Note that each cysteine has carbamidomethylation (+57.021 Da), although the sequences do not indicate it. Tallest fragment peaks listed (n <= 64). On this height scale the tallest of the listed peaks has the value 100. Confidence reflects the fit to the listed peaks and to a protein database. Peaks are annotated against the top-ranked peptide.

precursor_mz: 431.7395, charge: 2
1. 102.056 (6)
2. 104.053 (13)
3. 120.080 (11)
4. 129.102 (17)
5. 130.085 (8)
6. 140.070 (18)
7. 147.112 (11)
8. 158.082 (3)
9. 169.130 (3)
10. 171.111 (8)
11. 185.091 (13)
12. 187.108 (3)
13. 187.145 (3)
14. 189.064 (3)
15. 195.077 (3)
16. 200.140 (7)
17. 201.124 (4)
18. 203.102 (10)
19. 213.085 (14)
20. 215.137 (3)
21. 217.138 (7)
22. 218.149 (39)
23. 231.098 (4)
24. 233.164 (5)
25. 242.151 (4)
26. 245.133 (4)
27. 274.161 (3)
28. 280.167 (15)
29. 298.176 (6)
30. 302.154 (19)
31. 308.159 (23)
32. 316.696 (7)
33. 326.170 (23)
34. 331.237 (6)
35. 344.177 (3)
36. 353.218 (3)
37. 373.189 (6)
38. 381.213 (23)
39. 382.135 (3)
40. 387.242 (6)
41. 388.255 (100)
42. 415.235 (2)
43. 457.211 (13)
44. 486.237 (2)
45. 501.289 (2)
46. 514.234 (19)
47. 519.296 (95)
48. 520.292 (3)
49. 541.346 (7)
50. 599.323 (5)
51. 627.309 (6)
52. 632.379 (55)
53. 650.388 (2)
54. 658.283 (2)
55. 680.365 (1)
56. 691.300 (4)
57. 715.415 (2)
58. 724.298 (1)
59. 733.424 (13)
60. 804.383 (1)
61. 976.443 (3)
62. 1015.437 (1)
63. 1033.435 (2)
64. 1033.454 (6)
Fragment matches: {"147.112": "y1", "218.149": "y2", "331.237": "y3", "388.255": "y4", "519.296": "y5", "632.379": "y6", "316.696": "y6^2+", "733.424": "y7", "231.098": "b2", "344.177": "b3", "129.102": "y1-18", "130.085": "y1-17", "200.140": "y2-18", "201.124": "y2-17", "715.415": "y7-18", "213.085": "b2-18", "326.170": "b3-18", "457.211": "b4-18", "514.234": "b5-18", "627.309": "b6-18", "102.056": "a1", "203.102": "a2", "171.111": "GI internal", "187.145": "TL-28 internal", "215.137": "TL internal", "217.138": "LM-28 internal", "242.151": "GIA internal", "245.133": "LM internal", "302.154": "LMG internal", "373.189": "MGIA internal", "415.235": "LMGI internal", "104.053": "immonium M"}
Putative peptide: ETLMGIAK - 99%
Molecular formula: C37H67N9O12S
Calculated mass: 861.4630 Da
Explained intensity: 74%
Bonds covered: 7 of 7
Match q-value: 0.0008
Measured neutral mass: 861.464 Da
Stretches of unproven order: none

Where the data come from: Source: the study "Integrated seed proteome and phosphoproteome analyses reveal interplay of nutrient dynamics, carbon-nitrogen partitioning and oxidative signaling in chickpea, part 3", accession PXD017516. Organism: Cicer arietinum. Proteolysis: trypsin. Tandem mass spectra were obtained on TripleTOF 6600.